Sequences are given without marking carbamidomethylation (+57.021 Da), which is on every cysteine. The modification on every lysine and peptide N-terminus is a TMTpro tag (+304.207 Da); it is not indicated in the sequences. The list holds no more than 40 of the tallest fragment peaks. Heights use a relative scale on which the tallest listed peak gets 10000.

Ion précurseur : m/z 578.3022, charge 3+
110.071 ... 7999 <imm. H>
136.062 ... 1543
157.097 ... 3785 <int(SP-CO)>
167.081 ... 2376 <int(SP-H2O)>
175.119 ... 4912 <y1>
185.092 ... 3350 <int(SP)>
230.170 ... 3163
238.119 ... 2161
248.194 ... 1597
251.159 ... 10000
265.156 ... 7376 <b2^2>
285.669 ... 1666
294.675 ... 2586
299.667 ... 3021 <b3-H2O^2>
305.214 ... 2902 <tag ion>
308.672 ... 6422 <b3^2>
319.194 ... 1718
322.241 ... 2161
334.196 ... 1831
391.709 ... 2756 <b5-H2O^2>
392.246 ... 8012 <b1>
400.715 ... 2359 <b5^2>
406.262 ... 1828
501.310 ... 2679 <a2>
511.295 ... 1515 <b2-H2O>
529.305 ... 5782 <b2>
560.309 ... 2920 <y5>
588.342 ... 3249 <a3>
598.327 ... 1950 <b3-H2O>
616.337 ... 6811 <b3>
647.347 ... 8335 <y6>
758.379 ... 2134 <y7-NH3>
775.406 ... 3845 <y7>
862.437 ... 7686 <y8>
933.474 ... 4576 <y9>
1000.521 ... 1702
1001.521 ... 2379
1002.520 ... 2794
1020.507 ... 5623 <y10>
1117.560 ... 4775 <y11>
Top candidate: SHSPSASQSGSQLR
Posterior probability: 99%
PTMs: only the fixed ones | Precursor error: +1.3 ppm | Explained intensity: 76% | Bond coverage: 10 of 13 | Order taken from the database: G10-L13

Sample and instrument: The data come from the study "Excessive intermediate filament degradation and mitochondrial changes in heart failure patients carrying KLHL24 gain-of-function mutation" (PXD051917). Taxonomy: Homo sapiens. Proteins were cut into peptides with trypsin. Note that the data were acquired on Orbitrap Exploris 480 with HCD fragmentation.